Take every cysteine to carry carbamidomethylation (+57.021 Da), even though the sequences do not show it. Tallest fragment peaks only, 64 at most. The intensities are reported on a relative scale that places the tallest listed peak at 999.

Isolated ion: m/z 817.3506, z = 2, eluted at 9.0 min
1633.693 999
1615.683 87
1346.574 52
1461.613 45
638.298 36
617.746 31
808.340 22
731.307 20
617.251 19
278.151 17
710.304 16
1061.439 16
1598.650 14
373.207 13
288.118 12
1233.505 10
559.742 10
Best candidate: ATDIN[Deamidated]GHNGDCTVMK, 98%
Mods: deamidation on N5 | Calculated monoisotopic mass: 1632.6872 Da | Matched intensity: 90% | Bond coverage: 8 of 14
Peak identities:
278.15  y2
638.30  y5
1061.44  y9
559.74  y10^2
1233.51  y11
617.25  y11^2
1346.57  y12
1461.61  y13
731.31  y13^2
288.12  b3
710.30  b7
808.34  prec-H2O^2
1633.69  prec

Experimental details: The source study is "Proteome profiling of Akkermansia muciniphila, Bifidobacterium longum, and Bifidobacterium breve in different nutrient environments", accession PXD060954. The material is from Akkermansia muciniphila ATCC BAA-835. The sample: strain: ATCC BAA-835; treatment: monoculture; medium: BHI base medium; material: cell pellet; time: 24 h. Proteins were digested with trypsin. For these measurements the instrument was timsTOF Pro.